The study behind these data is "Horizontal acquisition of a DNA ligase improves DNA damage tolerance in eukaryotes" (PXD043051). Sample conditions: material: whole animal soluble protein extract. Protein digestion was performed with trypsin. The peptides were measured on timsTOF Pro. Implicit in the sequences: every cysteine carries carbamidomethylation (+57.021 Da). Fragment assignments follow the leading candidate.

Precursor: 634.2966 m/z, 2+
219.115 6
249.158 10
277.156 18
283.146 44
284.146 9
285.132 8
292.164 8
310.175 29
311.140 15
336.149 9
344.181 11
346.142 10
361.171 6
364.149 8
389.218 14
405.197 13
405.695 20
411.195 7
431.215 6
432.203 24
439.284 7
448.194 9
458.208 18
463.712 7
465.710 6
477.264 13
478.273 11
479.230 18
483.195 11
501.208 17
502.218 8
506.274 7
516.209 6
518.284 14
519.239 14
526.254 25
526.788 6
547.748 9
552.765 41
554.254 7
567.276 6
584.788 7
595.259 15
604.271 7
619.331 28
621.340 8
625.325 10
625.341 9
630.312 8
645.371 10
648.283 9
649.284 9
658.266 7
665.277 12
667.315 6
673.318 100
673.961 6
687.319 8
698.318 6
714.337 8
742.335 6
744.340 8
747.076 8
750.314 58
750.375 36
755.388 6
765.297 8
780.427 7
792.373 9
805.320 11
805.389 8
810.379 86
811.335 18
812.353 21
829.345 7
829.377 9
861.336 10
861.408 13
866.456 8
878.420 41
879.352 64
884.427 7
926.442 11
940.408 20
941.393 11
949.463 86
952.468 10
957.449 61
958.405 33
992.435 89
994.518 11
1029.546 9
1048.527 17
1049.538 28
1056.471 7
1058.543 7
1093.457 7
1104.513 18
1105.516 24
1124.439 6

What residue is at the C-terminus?
Lysine, i.e. K.

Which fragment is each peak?
283.146 a2, 292.164 y2-18, 310.175 y2, 311.140 b2, 346.142 internal-FSE-18, 364.149 internal-FSE, 405.695 y6^2, 432.203 internal-FFH, 458.208 b3, 479.230 y7^2, 501.208 internal-HFSE, 519.239 internal-FHFS, 526.254 y4, 552.765 y8^2, 567.276 a4, 595.259 b4, 673.318 y5, 714.337 a5, 742.335 b5, 792.373 y6-18, 810.379 y6, 829.377 b6, 940.408 b7-18, 957.449 y7, 958.405 b7, 1104.513 y8, 1105.516 y8 13C

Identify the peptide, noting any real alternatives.
YFFHFSEYK
Estimated confidence: 99%

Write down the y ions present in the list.
y2, y4, y5, y6, y7 and y8.